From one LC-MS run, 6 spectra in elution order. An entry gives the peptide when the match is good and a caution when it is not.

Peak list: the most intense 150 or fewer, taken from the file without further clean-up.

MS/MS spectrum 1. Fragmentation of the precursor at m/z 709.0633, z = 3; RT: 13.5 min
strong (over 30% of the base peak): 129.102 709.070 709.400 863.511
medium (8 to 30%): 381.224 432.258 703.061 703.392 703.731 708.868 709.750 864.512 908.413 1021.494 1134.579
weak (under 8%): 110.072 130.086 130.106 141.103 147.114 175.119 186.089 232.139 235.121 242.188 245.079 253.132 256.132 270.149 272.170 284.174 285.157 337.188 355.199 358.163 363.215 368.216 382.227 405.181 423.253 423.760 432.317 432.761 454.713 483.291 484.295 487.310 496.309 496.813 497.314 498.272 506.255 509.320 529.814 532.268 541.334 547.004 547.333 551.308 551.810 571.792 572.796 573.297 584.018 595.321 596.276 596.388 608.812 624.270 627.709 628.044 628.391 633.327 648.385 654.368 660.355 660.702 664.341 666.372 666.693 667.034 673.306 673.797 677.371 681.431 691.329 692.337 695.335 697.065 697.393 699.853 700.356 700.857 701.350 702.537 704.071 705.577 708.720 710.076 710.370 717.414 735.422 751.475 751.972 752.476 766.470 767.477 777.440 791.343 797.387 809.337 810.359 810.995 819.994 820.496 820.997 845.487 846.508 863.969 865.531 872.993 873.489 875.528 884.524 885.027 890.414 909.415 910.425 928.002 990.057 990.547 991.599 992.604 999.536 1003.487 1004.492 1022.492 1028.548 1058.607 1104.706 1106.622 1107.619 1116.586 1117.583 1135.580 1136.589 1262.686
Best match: EDIEHGQVIIKPGTVKPHK 75%; alternatively something else 25%
Peak assignments: 110.072: immonium H; 129.102: y_1-H2O; 130.086: y_1-NH3; 130.106: y_1-H2O iso1; 147.114: y_1; 186.089: internal-GQ; 235.121: internal-PH; 242.188: internal-IK; 245.079: b_2; 256.132: internal-PGT; 284.174: y_2; 285.157: internal-GQV; 355.199: internal-PGTV; 358.163: b_3; 363.215: y_3-H2O; 381.224: y_3; 382.227: y_3 iso1; 405.181: b_7 2+; 423.253: y_8-H2O 2+; 432.258: y_8 2+; 432.761: y_8 2+ iso1; 454.713: b_8 2+; 487.310: y_9-H2O 2+; 496.309: y_9 2+; 496.813: y_9 2+ iso1; 497.314: y_9 2+ iso2; 509.320: y_4; 624.270: b_5; 627.709: y_17 3+; 628.044: y_17 3+ iso1; 700.356: b_13-NH3 2+; 700.857: b_13-NH3 2+ iso1; 703.061: parent-H2O 3+; 703.392: parent-NH3 3+; 703.731: parent-NH3 3+ iso1; 704.071: parent-NH3 3+ iso2; 709.070: parent 3+; 751.475: y_14 2+; 751.972: y_14 2+ iso1; 752.476: y_14 2+ iso2; 766.470: y_7; 767.477: y_7 iso1; 791.343: b_7-H2O; 809.337: b_7; 810.995: y_15-H2O 2+; 819.994: y_15 2+; 820.496: y_15 2+ iso1; 820.997: y_15 2+ iso2; 845.487: y_8-H2O; 863.511: y_8; 863.969: b_16-H2O 2+; 864.512: y_8 iso1; 872.993: b_16 2+; 873.489: b_16 2+ iso1; 875.528: y_16-H2O 2+; 884.524: y_16 2+; 885.027: y_16 2+ iso1; 890.414: b_8-H2O; 908.413: b_8; 909.415: b_8 iso1; 910.425: b_8 iso2; 990.057: b_18 2+; 991.599: y_9; 992.604: y_9 iso1; 1003.487: b_9-H2O; 1004.492: b_9-H2O iso1; 1021.494: b_9; 1022.492: b_9 iso1; 1104.706: y_10; 1116.586: b_10-H2O; 1117.583: b_10-H2O iso1; 1134.579: b_10; 1135.580: b_10 iso1; 1136.589: b_10 iso2; 1262.686: b_11

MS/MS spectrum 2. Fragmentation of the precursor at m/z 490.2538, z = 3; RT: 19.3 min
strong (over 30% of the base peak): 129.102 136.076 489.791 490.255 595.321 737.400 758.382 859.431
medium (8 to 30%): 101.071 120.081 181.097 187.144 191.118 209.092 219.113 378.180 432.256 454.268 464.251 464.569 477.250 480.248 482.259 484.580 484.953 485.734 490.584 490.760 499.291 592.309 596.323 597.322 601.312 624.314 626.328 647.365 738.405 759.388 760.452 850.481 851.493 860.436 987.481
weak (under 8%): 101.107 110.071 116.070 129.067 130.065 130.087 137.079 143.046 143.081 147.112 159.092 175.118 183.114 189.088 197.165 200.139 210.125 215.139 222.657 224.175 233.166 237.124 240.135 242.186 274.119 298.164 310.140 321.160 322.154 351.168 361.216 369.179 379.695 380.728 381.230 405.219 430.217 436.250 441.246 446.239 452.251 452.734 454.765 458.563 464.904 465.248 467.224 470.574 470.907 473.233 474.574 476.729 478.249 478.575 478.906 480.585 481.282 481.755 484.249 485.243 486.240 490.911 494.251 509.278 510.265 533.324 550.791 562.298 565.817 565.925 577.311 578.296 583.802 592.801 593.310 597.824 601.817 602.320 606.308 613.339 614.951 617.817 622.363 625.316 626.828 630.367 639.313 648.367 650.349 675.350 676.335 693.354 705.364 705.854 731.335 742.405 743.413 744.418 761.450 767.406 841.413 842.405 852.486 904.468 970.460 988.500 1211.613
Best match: STPT(-h2o)LQTYYREK 40%; alternatively ST(-h2o)PTLQTYYREK 30%; alternatively S(-h2o)TPTLQTYYREK 20%
These differ only in where the modification sits.
Protein: Large ribosomal subunit protein uL5 (rplE, B2UQM3)
Peak assignments, assuming the first: 101.071: immonium Q; 101.107: immonium K; 129.102: y_1-H2O; 130.087: y_1-NH3; 136.076: immonium Y; 137.079: immonium Y iso1; 147.112: y_1; 189.088: b_2; 298.164: y_4 2+; 351.168: b_4-H2O; 369.179: b_4; 379.695: y_5 2+; 430.217: y_6 2+; 432.256: y_3; 454.268: a_5; 464.251: b_5-H2O; 482.259: b_5; 484.249: parent-H2O 3+; 484.580: parent-NH3 3+; 485.243: y_7-H2O 2+; 485.734: y_7-NH3 2+; 486.240: y_7-NH3 2+ iso1; 490.255: parent 3+; 494.251: y_7 2+; 550.791: y_8 2+; 577.311: y_4-H2O; 578.296: y_4-NH3; 583.802: y_9-NH3 2+; 592.309: y_9 2+; 595.321: y_4; 596.323: y_4 iso1; 693.354: b_7-H2O; 758.382: y_5; 759.388: y_5 iso1; 841.413: y_6-H2O; 842.405: y_6-NH3; 859.431: y_6; 860.436: y_6 iso1; 970.460: y_7-NH3; 987.481: y_7

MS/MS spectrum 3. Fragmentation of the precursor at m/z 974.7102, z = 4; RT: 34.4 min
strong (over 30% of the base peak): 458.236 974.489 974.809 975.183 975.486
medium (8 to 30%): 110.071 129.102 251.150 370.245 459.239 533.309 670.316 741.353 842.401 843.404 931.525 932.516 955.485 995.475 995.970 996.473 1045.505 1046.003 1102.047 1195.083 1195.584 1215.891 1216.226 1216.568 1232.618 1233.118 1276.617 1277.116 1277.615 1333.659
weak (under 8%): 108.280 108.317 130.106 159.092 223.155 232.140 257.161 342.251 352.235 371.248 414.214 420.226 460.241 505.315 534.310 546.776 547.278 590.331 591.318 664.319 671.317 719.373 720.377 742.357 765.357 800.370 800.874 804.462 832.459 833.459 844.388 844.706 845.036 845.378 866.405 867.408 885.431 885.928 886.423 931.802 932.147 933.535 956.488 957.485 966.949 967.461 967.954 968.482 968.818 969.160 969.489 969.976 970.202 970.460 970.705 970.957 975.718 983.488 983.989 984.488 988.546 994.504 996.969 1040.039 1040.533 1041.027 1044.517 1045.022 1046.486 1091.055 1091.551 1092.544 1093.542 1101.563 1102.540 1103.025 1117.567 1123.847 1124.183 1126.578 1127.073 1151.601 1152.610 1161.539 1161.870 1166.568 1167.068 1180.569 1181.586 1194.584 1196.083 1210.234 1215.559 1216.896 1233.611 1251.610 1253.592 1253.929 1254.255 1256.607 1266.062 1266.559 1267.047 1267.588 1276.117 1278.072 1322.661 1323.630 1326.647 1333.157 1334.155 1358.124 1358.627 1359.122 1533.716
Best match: HLYLMADRVDNNSYDHADWVDLAWKTTGSGQGMK as its M+1 isotope 90%
Modified residues: none
Elemental formula: C170H252N48O54S2
Matched intensity: 17%
Protein: Alpha-1,3-galactosidase B (glaB, B2UNU8)
Peak assignments: 110.071: immonium H; 129.102: y_1-H2O; 130.106: y_1-H2O iso1; 159.092: immonium W; 223.155: a_2; 251.150: b_2; 414.214: b_3; 664.319: y_7; 765.357: y_8; 844.388: b_7; 866.405: y_9; 867.408: y_9 iso1; 966.949: y_18-H2O 2+; 967.461: y_18-NH3 2+; 970.202: parent-NH3 4+; 970.460: parent-NH3 4+ iso1; 970.705: parent-NH3 4+ iso2; 970.957: parent-NH3 4+ iso3; 983.488: b_8-NH3; 984.488: b_8-NH3 iso1; 994.504: y_10; 1044.517: y_19 2+; 1045.022: y_19 2+ iso1; 1180.569: y_11; 1215.559: y_32 3+; 1215.891: y_32 3+ iso1; 1216.226: y_32 3+ iso2; 1216.568: y_32 3+ iso3; 1251.610: y_12; 1266.062: b_21 2+; 1266.559: b_21 2+ iso1; 1358.124: b_23 2+; 1358.627: b_23 2+ iso1; 1359.122: b_23 2+ iso2

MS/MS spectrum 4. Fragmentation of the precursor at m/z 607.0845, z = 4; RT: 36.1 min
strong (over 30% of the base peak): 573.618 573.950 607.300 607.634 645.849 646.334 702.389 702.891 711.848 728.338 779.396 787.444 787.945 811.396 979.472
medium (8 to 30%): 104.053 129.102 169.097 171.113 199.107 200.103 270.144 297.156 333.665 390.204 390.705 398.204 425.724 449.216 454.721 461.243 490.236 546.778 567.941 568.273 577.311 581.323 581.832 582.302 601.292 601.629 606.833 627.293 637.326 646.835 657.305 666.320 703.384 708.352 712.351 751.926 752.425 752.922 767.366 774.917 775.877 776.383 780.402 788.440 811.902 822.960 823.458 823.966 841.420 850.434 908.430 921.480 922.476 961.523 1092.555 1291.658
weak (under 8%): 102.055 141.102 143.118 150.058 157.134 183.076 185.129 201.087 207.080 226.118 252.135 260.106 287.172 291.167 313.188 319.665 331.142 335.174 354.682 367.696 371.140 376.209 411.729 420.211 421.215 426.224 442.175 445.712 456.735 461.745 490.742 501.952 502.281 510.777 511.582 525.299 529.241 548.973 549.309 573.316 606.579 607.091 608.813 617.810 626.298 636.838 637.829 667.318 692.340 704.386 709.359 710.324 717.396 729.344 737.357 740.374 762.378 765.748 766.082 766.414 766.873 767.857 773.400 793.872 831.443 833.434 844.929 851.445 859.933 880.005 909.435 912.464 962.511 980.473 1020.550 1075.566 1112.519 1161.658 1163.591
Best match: unknown

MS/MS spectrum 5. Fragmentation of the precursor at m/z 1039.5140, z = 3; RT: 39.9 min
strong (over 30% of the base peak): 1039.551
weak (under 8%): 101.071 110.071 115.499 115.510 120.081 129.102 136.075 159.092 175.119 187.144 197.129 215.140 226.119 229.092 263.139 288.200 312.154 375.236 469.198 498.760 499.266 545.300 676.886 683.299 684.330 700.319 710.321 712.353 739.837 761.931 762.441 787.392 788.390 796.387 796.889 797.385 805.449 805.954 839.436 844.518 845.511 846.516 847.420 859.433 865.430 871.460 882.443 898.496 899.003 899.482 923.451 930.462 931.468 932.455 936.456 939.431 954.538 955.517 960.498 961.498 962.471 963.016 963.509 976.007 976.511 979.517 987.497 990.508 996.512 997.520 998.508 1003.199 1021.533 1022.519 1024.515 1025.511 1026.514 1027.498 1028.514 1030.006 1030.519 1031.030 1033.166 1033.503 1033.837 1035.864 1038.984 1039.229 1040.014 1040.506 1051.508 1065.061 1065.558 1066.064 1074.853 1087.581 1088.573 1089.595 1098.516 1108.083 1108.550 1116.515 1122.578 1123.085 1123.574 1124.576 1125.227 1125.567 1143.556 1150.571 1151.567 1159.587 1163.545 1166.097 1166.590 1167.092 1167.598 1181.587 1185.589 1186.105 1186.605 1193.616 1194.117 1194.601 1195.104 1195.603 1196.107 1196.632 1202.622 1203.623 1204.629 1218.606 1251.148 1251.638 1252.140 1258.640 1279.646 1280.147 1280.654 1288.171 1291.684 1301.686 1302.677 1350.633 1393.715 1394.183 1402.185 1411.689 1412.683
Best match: VDDGGNGIGSDGFEWSGLRLEGPGGTVPLTR as its M+1 isotope 80%; alternatively VDDGGN(deam)GIGSDGFEWSGLRLEGPGGTVPLTR 10%
The extra dalton could be deamidation or an isotope peak.
Protein: PDZ domain-containing protein (Amuc_2107, B2UPN8)
Peak assignments, assuming the first: 120.081: immonium F; 159.092: immonium W; 175.119: y_1; 229.092: internal-GGN; 676.886: y_13 2+; 710.321: b_8-H2O; 761.931: y_15 2+; 805.449: y_16 2+; 805.954: y_16 2+ iso1; 898.496: y_17 2+; 899.003: y_17 2+ iso1; 954.538: y_10; 963.016: y_18 2+; 1033.166: parent-H2O 3+; 1033.503: parent-NH3 3+; 1033.837: parent-NH3 3+ iso1; 1065.061: y_20 2+; 1065.558: y_20 2+ iso1; 1066.064: y_20 2+ iso2; 1122.578: y_21 2+; 1123.085: y_21 2+ iso1; 1166.097: y_22 2+; 1166.590: y_22 2+ iso1; 1167.092: y_22 2+ iso2; 1167.598: y_22 2+ iso3; 1185.589: y_23-H2O 2+; 1194.601: y_23 2+; 1195.104: y_23 2+ iso1; 1195.603: y_23 2+ iso2; 1196.107: y_23 2+ iso3; 1251.148: y_24 2+; 1279.646: y_25 2+; 1280.147: y_25 2+ iso1; 1280.654: y_25 2+ iso2; 1393.715: y_28 2+; 1411.689: b_29-H2O 2+

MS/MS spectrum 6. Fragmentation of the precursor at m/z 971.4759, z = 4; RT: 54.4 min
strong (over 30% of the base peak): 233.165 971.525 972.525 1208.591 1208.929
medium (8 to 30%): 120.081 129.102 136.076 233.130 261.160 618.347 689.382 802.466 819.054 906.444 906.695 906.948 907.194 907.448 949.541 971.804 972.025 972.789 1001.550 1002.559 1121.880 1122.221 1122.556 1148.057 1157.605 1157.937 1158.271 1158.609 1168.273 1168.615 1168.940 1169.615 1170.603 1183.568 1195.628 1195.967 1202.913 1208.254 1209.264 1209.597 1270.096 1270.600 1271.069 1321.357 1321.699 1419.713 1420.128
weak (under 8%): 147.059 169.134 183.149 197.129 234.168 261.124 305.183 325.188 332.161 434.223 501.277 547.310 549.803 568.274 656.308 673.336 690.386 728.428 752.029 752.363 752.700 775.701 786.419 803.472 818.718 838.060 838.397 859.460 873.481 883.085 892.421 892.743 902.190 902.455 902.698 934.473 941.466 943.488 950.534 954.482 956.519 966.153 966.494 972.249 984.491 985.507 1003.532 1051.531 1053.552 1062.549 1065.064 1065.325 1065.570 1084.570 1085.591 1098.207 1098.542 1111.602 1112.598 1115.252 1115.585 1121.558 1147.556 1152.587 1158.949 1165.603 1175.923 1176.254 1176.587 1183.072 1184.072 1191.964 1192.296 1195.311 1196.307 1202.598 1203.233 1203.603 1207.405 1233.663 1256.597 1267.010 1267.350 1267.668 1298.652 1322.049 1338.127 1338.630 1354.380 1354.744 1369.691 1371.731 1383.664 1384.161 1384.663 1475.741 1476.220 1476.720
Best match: LFPYANNLLANLC(pam)AGSKEHEQEAEGYFLAALESAK 85%; alternatively something else 15%
Modified residues: propionamide on C13
Elemental formula: C174H264N44O55S
Matched intensity: 36%
Protein: Tetratricopeptide TPR_2 repeat protein (Amuc_0544, B2UP12)
Peak assignments: 120.081: immonium F; 129.102: y_1-H2O; 136.076: immonium Y; 233.165: a_2; 234.168: a_2 iso1; 261.160: b_2; 305.183: y_3; 332.161: internal-PYA; 434.223: y_4; 547.310: y_5; 618.347: y_6; 673.336: internal-PYANNL; 689.382: y_7; 690.386: y_7 iso1; 802.466: y_8; 803.472: y_8 iso1; 906.444: y_33 4+; 906.695: y_33 4+ iso1; 906.948: y_33 4+ iso2; 907.194: y_33 4+ iso3; 949.541: y_9; 1112.598: y_10; 1121.558: y_31 3+; 1147.556: y_21 2+; 1148.057: y_21 2+ iso1; 1152.587: y_11-NH3; 1175.923: y_32 3+; 1176.254: y_32 3+ iso1; 1176.587: y_32 3+ iso2; 1183.072: y_22 2+; 1183.568: y_22 2+ iso1; 1184.072: y_22 2+ iso2; 1208.254: y_33 3+; 1208.591: y_33 3+ iso1; 1208.929: y_33 3+ iso2; 1209.264: y_33 3+ iso3; 1270.096: y_23 2+; 1270.600: y_23 2+ iso1; 1298.652: y_12; 1369.691: y_13; 1383.664: y_25 2+; 1384.161: y_25 2+ iso1; 1384.663: y_25 2+ iso2; 1475.741: y_27 2+

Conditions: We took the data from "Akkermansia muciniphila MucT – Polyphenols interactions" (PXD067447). This sample is of Akkermansia muciniphila ATCC BAA-835 origin. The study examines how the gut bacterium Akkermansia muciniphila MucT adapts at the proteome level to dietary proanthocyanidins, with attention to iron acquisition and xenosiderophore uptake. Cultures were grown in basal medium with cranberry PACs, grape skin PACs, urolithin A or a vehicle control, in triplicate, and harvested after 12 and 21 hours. Sample conditions: strain: MucT (ATCC BAA-835); material: cells; medium: basal medium; treatment: vehicle control; time: 12 h. The sample was digested using trypsin. The mass spectrometer used was Orbitrap Exploris 480, with HCD as the fragmentation method.